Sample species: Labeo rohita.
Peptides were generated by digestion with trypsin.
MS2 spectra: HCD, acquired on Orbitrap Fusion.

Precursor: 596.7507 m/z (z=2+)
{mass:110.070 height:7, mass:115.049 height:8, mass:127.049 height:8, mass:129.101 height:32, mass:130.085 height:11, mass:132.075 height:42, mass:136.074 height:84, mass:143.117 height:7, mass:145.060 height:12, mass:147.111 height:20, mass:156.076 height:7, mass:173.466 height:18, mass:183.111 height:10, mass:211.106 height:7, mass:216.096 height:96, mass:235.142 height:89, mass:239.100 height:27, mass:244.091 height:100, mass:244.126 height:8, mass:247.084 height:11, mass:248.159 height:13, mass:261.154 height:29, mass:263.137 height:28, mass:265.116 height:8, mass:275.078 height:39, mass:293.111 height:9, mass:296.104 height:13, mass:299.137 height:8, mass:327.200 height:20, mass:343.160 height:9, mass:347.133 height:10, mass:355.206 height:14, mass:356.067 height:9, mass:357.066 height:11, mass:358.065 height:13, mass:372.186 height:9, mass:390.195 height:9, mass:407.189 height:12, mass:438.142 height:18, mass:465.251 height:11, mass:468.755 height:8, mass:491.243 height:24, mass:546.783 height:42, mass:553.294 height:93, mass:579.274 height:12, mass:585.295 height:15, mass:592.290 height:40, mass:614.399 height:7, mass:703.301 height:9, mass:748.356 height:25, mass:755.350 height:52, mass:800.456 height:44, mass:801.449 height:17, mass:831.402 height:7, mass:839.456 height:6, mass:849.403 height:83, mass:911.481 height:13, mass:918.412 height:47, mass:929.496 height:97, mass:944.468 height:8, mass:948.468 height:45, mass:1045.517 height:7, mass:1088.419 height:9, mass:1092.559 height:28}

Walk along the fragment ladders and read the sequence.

Precursor at m/z 596.7507 and 2+, hence neutral mass 1191.487 Da.

y series (read from the C-terminus; start 19.018, water plus a proton):
y1 147.111: +128.093 = K
y2 261.154: +114.043 = N
y3 390.195: +129.041 = E
y4 491.243: +101.048 = T
y5 592.290: +101.047 = T
y6 755.350: +163.060 = Y
y7 918.412: +163.062 = Y
The last y ion falls 274.08 short of MH+, which corresponds to possibly C(+57.02) + N (order not shown)

Here is the b series, read from the N-terminus and starting from a proton (1.007):
b2 275.078: +274.071 = possibly C(+57.02) + N (order not shown)
b3 438.142: +163.064 = Y

So far the sequence reads <gap 274.071>YYTTENK, with masses in place of the unread parts.

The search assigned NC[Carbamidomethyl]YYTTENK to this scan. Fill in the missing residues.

- NC[Carbamidomethyl]: calculated 274.074, observed 274.071
The whole peptide comes to 1191.487 Da, against 1191.487 measured.

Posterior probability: 99%
Annotation: Y immonium 136.074, y6 755.350, y7 918.412, y5 592.290, b2 275.078, y1-H2O 129.101, y2 261.154, y4 491.243, y1 147.111, b3 438.142, a2 247.084, y1-NH3 130.085, y3-H2O 372.186, y3 390.195, y2-NH3 244.126
Looks chimeric with: VYEGERPLTK (2+, m/z 596.32): y2 248.159, b2 263.137, y7 800.456, y8 929.496, b9 1045.517, y9 1092.559